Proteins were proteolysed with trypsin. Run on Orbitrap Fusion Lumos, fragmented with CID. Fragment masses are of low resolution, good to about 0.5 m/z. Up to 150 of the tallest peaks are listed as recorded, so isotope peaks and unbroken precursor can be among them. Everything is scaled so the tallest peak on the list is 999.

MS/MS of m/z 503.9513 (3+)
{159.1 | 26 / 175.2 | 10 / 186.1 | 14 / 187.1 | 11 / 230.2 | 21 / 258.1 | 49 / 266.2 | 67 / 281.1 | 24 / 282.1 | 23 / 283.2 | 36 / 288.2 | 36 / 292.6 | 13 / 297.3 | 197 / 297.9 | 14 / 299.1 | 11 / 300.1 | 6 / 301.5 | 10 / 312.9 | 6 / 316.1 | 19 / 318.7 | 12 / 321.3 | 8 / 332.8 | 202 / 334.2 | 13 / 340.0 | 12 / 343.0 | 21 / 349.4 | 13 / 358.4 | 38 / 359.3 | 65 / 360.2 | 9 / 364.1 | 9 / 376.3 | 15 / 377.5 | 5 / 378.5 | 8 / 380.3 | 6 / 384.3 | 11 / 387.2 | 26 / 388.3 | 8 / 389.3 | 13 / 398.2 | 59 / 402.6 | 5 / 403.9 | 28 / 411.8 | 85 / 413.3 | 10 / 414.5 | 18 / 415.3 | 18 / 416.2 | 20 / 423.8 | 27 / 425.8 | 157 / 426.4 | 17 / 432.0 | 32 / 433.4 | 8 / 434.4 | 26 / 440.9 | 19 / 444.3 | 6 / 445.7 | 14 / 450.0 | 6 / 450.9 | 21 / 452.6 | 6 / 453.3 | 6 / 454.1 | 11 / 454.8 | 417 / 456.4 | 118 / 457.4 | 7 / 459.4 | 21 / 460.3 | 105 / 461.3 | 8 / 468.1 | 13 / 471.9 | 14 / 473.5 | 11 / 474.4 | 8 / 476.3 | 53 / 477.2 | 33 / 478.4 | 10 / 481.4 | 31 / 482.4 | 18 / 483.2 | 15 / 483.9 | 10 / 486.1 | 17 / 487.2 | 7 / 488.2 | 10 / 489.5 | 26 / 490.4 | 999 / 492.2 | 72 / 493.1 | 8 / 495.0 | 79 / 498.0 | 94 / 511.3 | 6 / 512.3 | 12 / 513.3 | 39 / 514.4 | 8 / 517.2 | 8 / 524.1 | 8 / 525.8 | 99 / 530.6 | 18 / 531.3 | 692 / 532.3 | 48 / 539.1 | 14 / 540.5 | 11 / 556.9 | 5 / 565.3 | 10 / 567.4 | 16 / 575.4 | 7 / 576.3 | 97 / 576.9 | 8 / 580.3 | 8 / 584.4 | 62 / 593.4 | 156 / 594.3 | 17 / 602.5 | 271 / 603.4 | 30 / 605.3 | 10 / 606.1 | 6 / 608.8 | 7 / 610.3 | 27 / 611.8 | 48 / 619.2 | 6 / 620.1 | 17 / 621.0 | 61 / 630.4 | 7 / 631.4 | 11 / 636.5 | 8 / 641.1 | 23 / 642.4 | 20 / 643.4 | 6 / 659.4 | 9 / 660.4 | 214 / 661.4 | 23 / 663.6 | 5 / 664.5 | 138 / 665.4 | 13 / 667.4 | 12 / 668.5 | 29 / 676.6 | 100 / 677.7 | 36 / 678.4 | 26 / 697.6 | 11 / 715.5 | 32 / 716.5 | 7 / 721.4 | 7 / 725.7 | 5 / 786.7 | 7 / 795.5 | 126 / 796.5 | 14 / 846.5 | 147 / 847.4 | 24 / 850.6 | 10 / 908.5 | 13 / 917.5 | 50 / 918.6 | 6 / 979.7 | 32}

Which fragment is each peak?
434.4 y4 | 531.3 y5 +P | 266.2 y5²⁺ | 660.4 y6 +E | 846.5 y7 +W | 423.8 y7²⁺ | 917.5 y8 +A | 459.4 y8²⁺ | 584.4 y10²⁺ +LH | 456.4 b2 +(tmt)-LL | 593.4 b3 +H | 297.3 b3²⁺ | 664.5 b4 +A | 332.8 b4²⁺ | 425.8 b5²⁺ +W | 979.7 b6 +E | 490.4 b6²⁺ | 668.5 b10²⁺ | 513.3 y5-H2O | 642.4 y6-H2O | 498.0 prec-H2O³⁺ | 159.1 imm(W) | 457.4 b2 iso1 | 514.4 y5-H2O iso1 | 532.3 y5 iso1 | 594.3 b3 iso1 | 643.4 y6-H2O iso1 | 661.4 y6 iso1 | 665.4 b4 iso1 | 847.4 y7 iso1 | 918.6 y8 iso1

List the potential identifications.
(tmt)-LLHAWEPTGTR, almost certain, 99%

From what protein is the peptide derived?
Tubulin epsilon and delta complex protein 2 (TEDC2, Q7L2K0), residues 38 to 48.

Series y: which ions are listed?
y4, y5, y6, y7, y8 and y10.

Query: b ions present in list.
b2, b3, b4, b5, b6 and b10.